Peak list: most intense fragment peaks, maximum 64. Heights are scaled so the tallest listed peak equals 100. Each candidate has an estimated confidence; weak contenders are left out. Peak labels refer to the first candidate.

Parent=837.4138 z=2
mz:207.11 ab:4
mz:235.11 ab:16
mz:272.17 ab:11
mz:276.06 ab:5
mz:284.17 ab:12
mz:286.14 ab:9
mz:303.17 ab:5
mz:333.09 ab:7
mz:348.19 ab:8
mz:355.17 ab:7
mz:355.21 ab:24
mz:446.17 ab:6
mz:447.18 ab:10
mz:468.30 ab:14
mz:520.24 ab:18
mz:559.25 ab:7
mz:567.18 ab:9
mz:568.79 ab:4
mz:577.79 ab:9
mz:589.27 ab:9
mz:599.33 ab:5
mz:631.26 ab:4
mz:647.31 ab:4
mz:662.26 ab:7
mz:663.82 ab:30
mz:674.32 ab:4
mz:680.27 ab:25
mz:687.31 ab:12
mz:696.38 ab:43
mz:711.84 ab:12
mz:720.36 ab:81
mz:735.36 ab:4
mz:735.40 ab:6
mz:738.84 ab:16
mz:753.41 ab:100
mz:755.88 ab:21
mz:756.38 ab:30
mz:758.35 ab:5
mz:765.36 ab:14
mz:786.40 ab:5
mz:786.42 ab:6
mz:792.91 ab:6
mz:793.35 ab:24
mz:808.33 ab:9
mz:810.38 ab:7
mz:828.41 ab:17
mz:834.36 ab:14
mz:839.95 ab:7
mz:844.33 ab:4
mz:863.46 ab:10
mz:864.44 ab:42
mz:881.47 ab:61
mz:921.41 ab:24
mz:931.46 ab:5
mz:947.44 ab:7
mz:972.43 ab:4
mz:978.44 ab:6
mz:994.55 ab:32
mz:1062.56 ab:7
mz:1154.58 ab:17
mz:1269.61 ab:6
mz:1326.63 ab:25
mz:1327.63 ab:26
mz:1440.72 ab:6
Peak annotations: 207.11 a2; 235.11 b2; 276.06 internal DC[+57.0215]; 284.17 y2; 286.14 internal IGD; 333.09 internal GDC[+57.0215]; 348.19 b3; 355.21 y3; 446.17 internal IGDC[+57.0215]; 468.30 y4; 520.24 b5; 577.79 y10^2+; 599.33 y5; 662.26 b6-H2O; 663.82 y12^2+; 680.27 b6; 696.38 y6; 711.84 y13-NH3^2+; 720.36 y13^2+; 753.41 y7; 755.88 y14^2+; 756.38 y14^2+ isotope; 765.36 a7; 793.35 b7; 828.41 parent-H2O^2+; 864.44 y8-NH3; 881.47 y8; 921.41 b8; 978.44 b9; 994.55 y9; 1154.58 y10; 1269.61 y11; 1326.63 y12; 1327.63 y12 isotope
Putative IDs:
* YAIGDC[+57.0215]IQGPMLAHK, 99%
Modified residues: carbamidomethylation on C6 | Chemical formula: C73H116N20O21S2 | Theoretical neutral mass: 1672.8065 Da | Matched intensity: 78% | Order not shown by the fragments: H14-K15

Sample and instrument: Species sampled: Adineta vaga. Experimental condition: material: whole animal soluble protein extract. Peptides were produced with trypsin as the protease. Data were collected on timsTOF Pro.